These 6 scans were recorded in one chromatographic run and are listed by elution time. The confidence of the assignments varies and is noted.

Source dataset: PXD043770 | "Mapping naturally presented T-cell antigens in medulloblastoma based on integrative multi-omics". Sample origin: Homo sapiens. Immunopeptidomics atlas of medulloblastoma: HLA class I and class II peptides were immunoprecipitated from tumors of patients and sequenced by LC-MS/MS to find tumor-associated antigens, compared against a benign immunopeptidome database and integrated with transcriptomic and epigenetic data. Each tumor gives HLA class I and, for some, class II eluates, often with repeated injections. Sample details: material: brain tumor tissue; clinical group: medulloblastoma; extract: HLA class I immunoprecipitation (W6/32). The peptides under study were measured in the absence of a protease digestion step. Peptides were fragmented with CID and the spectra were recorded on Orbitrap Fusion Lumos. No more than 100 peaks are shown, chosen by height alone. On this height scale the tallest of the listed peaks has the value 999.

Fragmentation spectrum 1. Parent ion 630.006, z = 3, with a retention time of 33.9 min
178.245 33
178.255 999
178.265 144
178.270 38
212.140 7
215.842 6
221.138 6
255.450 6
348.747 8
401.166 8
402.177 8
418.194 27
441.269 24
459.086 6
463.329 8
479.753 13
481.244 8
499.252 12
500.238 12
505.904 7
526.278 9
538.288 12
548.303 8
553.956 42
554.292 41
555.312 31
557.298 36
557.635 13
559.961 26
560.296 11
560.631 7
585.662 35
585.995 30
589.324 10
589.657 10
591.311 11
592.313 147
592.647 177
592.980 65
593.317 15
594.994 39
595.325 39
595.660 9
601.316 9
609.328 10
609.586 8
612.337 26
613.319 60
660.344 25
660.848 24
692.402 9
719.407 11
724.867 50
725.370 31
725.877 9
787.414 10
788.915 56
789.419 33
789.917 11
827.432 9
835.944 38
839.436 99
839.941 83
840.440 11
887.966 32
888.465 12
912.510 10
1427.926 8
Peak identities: {"591.311": "y5", "719.407": "y6", "660.344": "y11++", "724.867": "y12++", "788.915": "y13++", "526.278": "y13+++", "839.436": "y14++", "559.961": "y14+++", "887.966": "y15++", "592.313": "y15+++", "912.510": "b8", "479.753": "y8-H2O++", "560.296": "y14+++ M+1", "560.631": "y14+++ M+2", "592.647": "y15+++ M+1", "592.980": "y15+++ M+2", "593.317": "y15+++ M+3", "660.848": "y11++ M+1", "725.370": "y12++ M+1", "725.877": "y12++ M+2", "789.419": "y13++ M+1", "789.917": "y13++ M+2", "839.941": "y14++ M+1", "840.440": "y14++ M+2", "888.465": "y15++ M+1"}
Plausible peptides:
1. LPTKETIEQEKRSEIS (high, 90%)
Theoretical neutral mass: 1886.9949 Da
Cleavages seen: 8 of 15
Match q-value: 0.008

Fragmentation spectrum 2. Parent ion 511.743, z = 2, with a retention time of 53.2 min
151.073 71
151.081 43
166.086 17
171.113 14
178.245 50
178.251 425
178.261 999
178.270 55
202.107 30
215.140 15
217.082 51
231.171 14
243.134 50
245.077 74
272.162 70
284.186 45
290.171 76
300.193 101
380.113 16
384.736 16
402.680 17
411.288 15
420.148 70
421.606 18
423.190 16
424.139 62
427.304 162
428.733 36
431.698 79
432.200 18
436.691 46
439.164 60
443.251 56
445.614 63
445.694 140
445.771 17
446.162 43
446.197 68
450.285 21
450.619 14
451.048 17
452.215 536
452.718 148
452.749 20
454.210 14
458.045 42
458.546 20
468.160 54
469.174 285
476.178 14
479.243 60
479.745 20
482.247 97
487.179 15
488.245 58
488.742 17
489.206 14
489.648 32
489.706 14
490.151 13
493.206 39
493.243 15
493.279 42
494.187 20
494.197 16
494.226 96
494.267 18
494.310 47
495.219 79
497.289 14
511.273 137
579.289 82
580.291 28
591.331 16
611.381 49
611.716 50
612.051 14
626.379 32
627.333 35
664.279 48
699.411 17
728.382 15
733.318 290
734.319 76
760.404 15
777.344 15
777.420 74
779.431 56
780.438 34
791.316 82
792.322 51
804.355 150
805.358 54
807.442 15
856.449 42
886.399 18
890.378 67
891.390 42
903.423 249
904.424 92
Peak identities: {"290.171": "y3", "245.077": "b2", "487.179": "b4", "733.318": "b6", "804.355": "b7", "903.423": "b8", "272.162": "y3-H2O", "760.404": "y7-H2O", "469.174": "b4-H2O", "886.399": "b8-NH3", "217.082": "a2", "734.319": "b6 M+1", "805.358": "b7 M+1", "904.424": "b8 M+1"}
Plausible peptides:
1. DENQFVAVT (very high, 99%)
Theoretical neutral mass: 1021.4716 Da
Cleavages seen: 5 of 8
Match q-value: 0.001

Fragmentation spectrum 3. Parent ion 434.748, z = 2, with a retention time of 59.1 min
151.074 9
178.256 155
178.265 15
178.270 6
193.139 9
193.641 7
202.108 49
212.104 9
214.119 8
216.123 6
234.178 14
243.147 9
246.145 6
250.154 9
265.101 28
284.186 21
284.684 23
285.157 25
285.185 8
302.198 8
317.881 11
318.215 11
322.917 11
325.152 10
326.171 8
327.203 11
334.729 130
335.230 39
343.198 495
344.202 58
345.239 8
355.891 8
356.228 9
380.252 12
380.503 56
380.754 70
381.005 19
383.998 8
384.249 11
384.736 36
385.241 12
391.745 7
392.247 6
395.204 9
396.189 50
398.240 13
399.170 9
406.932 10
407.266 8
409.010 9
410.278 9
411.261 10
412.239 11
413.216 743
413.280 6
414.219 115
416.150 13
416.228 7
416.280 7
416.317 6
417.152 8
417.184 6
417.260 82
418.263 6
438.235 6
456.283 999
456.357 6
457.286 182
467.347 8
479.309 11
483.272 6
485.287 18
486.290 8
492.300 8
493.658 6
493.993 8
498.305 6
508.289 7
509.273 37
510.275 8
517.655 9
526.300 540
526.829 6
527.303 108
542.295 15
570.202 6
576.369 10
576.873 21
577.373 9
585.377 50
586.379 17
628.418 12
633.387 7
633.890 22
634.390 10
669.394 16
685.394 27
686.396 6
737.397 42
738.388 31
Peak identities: {"246.145": "y2", "343.198": "y3", "456.283": "y4", "285.157": "b3", "413.216": "b4", "526.300": "b5", "737.397": "b7", "326.171": "y3-NH3", "738.388": "y7-NH3", "395.204": "b4-H2O", "396.189": "b4-NH3", "508.289": "b5-H2O", "509.273": "b5-NH3", "498.305": "a5", "212.104": "internal PN", "344.202": "y3 M+1", "414.219": "b4 M+1", "457.286": "y4 M+1", "510.275": "b5-NH3 M+1", "527.303": "b5 M+1"}
Plausible peptides:
1. LNGQLPNL (low, 55%)
2. AQGGVLPNI (very low, 30%)
More than one peptide fits the precursor and some of the fragments.

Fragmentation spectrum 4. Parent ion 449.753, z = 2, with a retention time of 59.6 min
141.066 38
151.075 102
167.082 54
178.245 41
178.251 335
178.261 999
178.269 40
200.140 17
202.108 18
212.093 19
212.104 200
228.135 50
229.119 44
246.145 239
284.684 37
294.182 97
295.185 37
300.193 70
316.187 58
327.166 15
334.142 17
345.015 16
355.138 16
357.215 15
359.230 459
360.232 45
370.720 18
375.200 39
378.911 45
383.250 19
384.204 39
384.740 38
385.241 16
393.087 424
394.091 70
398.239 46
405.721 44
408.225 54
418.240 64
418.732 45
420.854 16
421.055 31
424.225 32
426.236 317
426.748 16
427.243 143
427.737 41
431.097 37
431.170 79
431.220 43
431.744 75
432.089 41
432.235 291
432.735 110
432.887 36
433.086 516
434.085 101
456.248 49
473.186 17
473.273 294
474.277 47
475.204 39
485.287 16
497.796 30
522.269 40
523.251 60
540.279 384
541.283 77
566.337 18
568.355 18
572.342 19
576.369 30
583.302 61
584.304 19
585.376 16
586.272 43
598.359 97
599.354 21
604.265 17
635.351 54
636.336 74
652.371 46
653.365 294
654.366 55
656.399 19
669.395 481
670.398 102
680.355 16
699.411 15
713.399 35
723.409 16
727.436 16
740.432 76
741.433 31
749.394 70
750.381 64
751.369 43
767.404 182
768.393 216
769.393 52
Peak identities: {"246.145": "y2", "359.230": "y3", "473.273": "y4", "572.342": "y5", "669.395": "y6", "740.432": "y7", "327.166": "b4", "426.236": "b5", "540.279": "b6", "653.365": "b7", "767.404": "b8", "228.135": "y2-H2O", "229.119": "y2-NH3", "456.248": "y4-NH3", "652.371": "y6-NH3", "723.409": "y7-NH3", "141.066": "b2-H2O", "212.104": "b3-H2O", "408.225": "b5-H2O", "522.269": "b6-H2O", "523.251": "b6-NH3", "635.351": "b7-H2O", "636.336": "b7-NH3", "749.394": "b8-H2O", "750.381": "b8-NH3", "398.239": "a5", "360.232": "y3 M+1", "427.243": "b5 M+1", "474.277": "y4 M+1", "541.283": "b6 M+1", "654.366": "b7 M+1", "670.398": "y6 M+1", "741.433": "y7 M+1"}
Plausible peptides:
1. GTAPVNLNI (very high, 99%)
Theoretical neutral mass: 897.4920 Da
Cleavages seen: 7 of 8
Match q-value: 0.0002
Likely co-fragmented peptide: GQFHIPSI, 2+, precursor 449.74. Ions: y3 316.187, b5 583.302, b6 680.355, y6 713.399

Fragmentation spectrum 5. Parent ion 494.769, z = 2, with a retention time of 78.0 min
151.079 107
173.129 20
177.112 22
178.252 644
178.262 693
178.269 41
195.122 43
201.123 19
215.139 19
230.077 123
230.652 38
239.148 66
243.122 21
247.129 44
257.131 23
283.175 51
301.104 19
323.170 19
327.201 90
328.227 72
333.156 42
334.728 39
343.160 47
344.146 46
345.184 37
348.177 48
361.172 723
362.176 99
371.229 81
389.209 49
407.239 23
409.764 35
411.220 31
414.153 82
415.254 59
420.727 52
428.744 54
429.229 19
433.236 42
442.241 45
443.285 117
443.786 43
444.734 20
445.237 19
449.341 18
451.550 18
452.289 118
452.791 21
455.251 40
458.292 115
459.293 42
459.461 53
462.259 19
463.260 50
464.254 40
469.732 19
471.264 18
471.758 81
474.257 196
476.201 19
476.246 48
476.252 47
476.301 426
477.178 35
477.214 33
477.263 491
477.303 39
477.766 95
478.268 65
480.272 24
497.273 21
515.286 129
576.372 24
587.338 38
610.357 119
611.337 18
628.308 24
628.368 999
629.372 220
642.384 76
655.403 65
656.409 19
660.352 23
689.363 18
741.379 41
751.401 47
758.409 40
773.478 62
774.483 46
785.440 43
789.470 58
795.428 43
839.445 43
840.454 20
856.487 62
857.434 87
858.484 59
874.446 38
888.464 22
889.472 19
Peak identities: {"247.129": "y2", "361.172": "y3", "474.257": "y4", "587.338": "y5", "201.123": "b2", "515.286": "b5", "628.368": "b6", "857.434": "b8", "343.160": "y3-H2O", "344.146": "y3-NH3", "497.273": "b5-H2O", "610.357": "b6-H2O", "611.337": "b6-NH3", "173.129": "a2", "362.176": "y3 M+1", "629.372": "b6 M+1"}
Plausible peptides:
1. SLNSLINDL (moderate, 80%)
2. KLEGSINDI (very low, 15%)
3. VSSQLLNDL (very low, 5%)
More than one peptide fits the precursor and some of the fragments.

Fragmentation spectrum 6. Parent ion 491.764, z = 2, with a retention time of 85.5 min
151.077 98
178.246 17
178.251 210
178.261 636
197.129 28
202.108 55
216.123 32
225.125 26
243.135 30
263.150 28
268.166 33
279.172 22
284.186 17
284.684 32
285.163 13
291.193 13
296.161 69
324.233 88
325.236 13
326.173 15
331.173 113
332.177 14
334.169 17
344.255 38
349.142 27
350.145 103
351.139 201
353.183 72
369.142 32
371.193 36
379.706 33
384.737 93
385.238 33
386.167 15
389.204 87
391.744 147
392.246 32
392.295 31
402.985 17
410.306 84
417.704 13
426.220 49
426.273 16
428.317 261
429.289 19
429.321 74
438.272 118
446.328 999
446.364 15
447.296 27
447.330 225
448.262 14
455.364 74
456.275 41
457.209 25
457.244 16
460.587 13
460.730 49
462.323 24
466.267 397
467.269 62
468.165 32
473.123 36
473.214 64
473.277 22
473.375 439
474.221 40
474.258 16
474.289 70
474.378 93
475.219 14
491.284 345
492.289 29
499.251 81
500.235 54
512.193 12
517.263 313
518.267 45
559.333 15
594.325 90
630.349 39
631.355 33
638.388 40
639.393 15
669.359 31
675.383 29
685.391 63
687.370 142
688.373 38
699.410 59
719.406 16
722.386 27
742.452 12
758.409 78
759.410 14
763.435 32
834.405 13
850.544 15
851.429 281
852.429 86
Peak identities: {"389.204": "y3", "517.263": "y4", "630.349": "y5", "687.370": "y6", "758.409": "y7", "225.125": "b2", "296.161": "b3", "353.183": "b4", "466.267": "b5", "594.325": "b6", "722.386": "b7", "851.429": "b8", "243.135": "y2-H2O", "371.193": "y3-H2O", "499.251": "y4-H2O", "500.235": "y4-NH3", "669.359": "y6-H2O", "448.262": "b5-H2O", "834.405": "b8-NH3", "197.129": "a2", "268.166": "a3", "438.272": "a5", "386.167": "internal QQE", "467.269": "b5 M+1", "518.267": "y4 M+1", "631.355": "y5 M+1", "688.373": "y6 M+1", "759.410": "y7 M+1", "852.429": "b8 M+1"}
Plausible peptides:
1. [-17.0265]-QLAGLQQEL (very high, 99%)
Theoretical neutral mass: 981.5131 Da
Cleavages seen: 7 of 8
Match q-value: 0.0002